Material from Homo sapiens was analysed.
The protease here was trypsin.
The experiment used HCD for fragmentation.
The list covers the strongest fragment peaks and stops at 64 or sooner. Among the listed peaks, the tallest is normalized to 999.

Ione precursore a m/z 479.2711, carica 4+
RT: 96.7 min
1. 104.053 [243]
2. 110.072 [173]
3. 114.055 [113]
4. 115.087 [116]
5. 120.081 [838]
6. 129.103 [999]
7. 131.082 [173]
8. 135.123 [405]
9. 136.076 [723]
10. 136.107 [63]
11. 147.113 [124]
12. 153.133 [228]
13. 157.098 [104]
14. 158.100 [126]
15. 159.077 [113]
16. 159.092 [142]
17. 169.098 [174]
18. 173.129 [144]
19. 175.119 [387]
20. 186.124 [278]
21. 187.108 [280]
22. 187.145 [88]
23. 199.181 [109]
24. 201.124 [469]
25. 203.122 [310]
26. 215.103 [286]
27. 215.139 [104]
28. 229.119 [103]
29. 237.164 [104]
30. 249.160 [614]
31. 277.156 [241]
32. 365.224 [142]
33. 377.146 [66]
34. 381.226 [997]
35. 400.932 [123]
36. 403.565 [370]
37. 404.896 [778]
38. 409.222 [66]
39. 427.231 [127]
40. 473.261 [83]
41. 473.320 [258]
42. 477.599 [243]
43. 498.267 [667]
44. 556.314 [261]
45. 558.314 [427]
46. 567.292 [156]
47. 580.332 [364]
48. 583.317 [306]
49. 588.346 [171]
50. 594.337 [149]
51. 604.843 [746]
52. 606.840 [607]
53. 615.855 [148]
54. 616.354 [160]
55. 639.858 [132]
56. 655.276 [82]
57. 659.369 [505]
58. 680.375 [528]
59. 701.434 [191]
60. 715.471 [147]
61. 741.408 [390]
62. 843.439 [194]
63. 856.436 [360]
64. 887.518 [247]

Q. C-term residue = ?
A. It is lysine (K).

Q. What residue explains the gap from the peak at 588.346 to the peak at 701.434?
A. The spacing comes out at 113.088. That corresponds to leucine or isoleucine (L/I), residue mass 113.084.

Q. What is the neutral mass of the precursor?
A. Evaluating 4 × (m/z − 1.00728) gives 1913.055 Da.

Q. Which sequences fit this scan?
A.
1) [+42.0106]-AGKQAVSASGKWLDGIRK, very high, 99%

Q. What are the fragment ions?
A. 129.103 -> y1-H2O; 498.267 -> b5; 606.840 -> y11-H2O++; 659.369 -> y12++; 580.332 -> y10++; 473.320 -> y4; 887.518 -> y7; 701.434 -> y6; 588.346 -> y5; 616.354 -> y11++ isotope; 615.855 -> y11++; 159.092 -> imm W; 427.231 -> b4; 147.113 -> y1; 114.055 -> b1; 237.164 -> y4++; 409.222 -> b4-H2O

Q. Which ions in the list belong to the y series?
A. y1, y4, y5, y6, y7, y10, y11 and y12.

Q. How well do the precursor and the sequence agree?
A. The calculated m/z is 479.2694, so the error is +3.7 ppm.